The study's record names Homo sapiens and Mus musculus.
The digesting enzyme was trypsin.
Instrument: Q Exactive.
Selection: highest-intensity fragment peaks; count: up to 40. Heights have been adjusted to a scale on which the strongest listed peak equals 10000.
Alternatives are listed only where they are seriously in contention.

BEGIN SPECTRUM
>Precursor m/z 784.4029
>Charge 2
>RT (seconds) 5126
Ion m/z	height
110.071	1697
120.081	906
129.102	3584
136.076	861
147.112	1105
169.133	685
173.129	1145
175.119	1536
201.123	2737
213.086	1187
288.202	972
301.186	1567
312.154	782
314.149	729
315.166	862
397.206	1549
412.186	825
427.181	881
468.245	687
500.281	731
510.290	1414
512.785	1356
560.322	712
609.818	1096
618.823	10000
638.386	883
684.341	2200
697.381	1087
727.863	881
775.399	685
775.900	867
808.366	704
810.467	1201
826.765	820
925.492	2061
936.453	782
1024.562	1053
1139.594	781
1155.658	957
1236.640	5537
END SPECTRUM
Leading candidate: ISMPDVDLHMKGPK
Confidence: confident, 99%
Modified residues: none
Elemental formula: C68H114N18O20S2
Calculated mass: 1566.7898 Da
Error: +0.9 ppm
Intensity explained: 75%
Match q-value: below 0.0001
Peaks accounted for: 110.071 = imm H, 129.102 = y1-H2O, 147.112 = y1, 173.129 = a2, 201.123 = b2, 213.086 = internal PD, 301.186 = y3, 312.154 = internal PDV, 314.149 = b3-H2O, 427.181 = internal PDVD, 512.785 = y9 2+, 560.322 = y5, 609.818 = y11-H2O 2+, 618.823 = y11 2+, 684.341 = y12 2+, 697.381 = y6, 727.863 = y13 2+, 775.399 = prec-H2O 2+, 775.900 = prec-H2O 2+ 13C, 810.467 = y7, 925.492 = y8, 1024.562 = y9, 1139.594 = y10, 1236.640 = y11